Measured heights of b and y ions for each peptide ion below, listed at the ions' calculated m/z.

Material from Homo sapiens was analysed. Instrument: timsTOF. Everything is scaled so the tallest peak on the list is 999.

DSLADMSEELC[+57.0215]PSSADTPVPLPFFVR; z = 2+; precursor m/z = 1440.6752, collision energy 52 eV
421.256/392 y3
502.214/514 b5
568.324/738 y4
665.377/681 y5
849.329/644 b8
875.514/458 y7
978.372/280 b9
1071.635/999 y9
1091.456/560 b10
1251.487/486 b11
1287.710/345 y11
1593.641/383 b15
1629.864/345 y15

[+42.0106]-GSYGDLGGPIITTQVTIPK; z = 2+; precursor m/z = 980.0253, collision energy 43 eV
244.166/835 y2
357.250/329 y3
458.297/445 y4
522.183/999 b5
557.366/536 y5
635.267/566 b6
685.424/865 y6
692.289/621 b7
749.310/292 b8
786.472/426 y7
887.520/779 y8
959.447/957 b10
1000.604/591 y9
1072.531/201 b11
1173.579/262 b12
1210.741/201 y11
1267.762/493 y12
1274.626/396 b13
1324.783/475 y13
1437.868/396 y14
1552.895/609 y15
1602.801/231 b16
1609.916/366 y16

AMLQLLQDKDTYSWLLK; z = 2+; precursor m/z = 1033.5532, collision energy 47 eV
260.197/526 y2
373.281/811 y3
444.228/496 b4
557.312/999 b5
559.360/203 y4
646.392/240 y5
670.396/488 b6
798.454/466 b7
809.456/255 y6
910.503/218 y7
913.481/330 b8
1025.530/623 y8
1041.576/278 b9
1156.603/248 b10
1268.652/436 y10
1622.879/488 y13

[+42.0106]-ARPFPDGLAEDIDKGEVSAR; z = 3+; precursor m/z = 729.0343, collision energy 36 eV
373.711/526 y7++
432.257/547 y4
448.735/657 b8++
487.767/510 y9++
514.277/415 b4
545.280/678 y10++
561.299/410 y5
606.288/473 b11++
609.802/999 y11++
618.321/458 y6
645.320/268 y12++
701.862/421 y13++
720.344/463 b13++
726.357/405 b6
730.373/662 y14++
746.416/631 y7
783.378/479 b7
784.391/273 b14++
836.413/652 y16++
861.442/436 y8
896.462/279 b8
958.473/305 y18++
967.500/163 b9
1089.553/294 y10
1096.542/231 b10
1211.569/221 b11
1218.596/315 y11
1439.680/273 b13